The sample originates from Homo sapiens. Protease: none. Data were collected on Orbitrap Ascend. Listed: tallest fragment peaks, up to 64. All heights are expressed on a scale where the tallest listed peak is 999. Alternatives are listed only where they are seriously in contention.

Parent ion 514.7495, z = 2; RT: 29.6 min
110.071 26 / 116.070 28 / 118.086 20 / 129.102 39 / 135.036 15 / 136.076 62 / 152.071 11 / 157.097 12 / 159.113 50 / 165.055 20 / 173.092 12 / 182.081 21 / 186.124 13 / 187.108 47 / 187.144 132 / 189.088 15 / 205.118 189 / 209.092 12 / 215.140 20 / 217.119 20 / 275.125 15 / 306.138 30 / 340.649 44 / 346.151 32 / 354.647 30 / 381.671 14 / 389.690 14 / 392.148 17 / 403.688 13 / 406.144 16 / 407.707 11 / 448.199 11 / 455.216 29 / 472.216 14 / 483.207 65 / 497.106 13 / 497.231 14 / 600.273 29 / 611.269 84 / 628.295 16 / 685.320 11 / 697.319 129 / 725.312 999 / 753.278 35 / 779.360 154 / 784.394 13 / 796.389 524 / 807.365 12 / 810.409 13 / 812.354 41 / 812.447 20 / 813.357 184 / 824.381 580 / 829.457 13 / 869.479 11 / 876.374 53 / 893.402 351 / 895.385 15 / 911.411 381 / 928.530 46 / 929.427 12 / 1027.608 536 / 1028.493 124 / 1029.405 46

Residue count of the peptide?
Its length is 9 residues.

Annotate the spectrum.
725.31 (b6), 824.38 (b7), 796.39 (a7), 911.41 (b8), 893.40 (b8-H2O), 205.12 (y2), 697.32 (a6), 1028.49 (prec), 611.27 (b5), 483.21 (b4), 187.11 (y2-H2O), 346.15 (b3), 306.14 (b5++), 354.65 (b6-NH3++), 455.22 (a4), 110.07 (Imm-H), 118.09 (y1), 275.13 (internal HH), 403.69 (b7-H2O++), 209.09 (b2)

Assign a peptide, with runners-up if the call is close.
(-17.03)-QPHHQNVSV, 99%

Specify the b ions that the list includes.
b2, b3, b4, b5, b6, b7 and b8.

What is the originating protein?
Twisted gastrulation protein homolog 1 (TWSG1, Q9GZX9), residues 142 to 150.

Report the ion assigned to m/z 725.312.
The annotation at m/z 725.312 is b6, which stands for the first 6 residues (QPHHQN), charge 1+.

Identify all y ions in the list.
y1 and y2.